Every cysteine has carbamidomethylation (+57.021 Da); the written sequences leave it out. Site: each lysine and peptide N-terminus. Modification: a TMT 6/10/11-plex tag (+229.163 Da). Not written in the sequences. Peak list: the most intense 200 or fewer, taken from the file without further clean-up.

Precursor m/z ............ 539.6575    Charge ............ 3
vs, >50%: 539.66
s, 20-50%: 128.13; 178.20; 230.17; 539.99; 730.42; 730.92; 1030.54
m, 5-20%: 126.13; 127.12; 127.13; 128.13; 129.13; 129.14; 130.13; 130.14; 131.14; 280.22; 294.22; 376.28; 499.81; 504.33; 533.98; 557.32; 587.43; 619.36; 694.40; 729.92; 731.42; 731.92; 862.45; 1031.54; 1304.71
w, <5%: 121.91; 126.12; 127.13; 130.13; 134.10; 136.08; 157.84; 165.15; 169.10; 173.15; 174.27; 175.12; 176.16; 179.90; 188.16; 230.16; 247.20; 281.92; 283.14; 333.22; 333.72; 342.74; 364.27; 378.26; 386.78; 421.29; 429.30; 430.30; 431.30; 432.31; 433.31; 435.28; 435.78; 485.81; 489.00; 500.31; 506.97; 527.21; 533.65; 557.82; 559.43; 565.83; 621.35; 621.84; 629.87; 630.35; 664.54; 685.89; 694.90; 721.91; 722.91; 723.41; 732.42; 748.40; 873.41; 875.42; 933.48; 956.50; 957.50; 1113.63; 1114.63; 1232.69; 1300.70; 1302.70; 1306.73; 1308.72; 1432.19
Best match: KPANEDQK (confidence 0.99)
Formula: C62[13C]12H124N15[15N]3O21; Calculated monoisotopic mass: 1615.9502 Da; Error: +0.3 ppm; Intensity explained: 64%; Cleavages seen: 7 of 7; Source protein: 60 kDa heat shock protein, mitochondrial (Hspd1, P63038); Observed mass: 1615.951 Da; Stretches of unproven order: none
What each peak is: 126.12 (reporter ion), 126.13 (reporter ion), 127.12 (reporter ion), 127.13 (reporter ion), 127.13 (reporter ion), 128.13 (reporter ion), 128.13 (reporter ion), 129.13 (reporter ion), 129.14 (reporter ion), 130.13 (reporter ion), 130.13 (reporter ion), 130.14 (reporter ion), 131.14 (reporter ion), 169.10 (internal-PA), 230.17 (tag ion), 283.14 (internal-PAN), 294.22 (b1++), 342.74 (b2++), 376.28 (y1), 378.26 (b3++), 435.28 (b4++), 499.81 (b5++), 500.31 (b5++ iso1), 504.33 (y2), 527.21 (internal-PANED), 533.65 (p-H2O+++), 533.98 (p-NH3+++), 539.66 (p+++), 539.99 (p+++ iso1), 557.32 (b6++), 557.82 (b6++ iso1), 559.43 (a1), 587.43 (b1), 619.36 (y3), 621.35 (b7++), 748.40 (y4), 862.45 (y5), 933.48 (y6), 1030.54 (y7), 1031.54 (y7 iso1), 1113.63 (b6), 1114.63 (b6 iso1)

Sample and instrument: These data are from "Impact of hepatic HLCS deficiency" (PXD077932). The origin of the sample is Mus musculus. Digestion: trypsin. Setup: Orbitrap Fusion Lumos, HCD.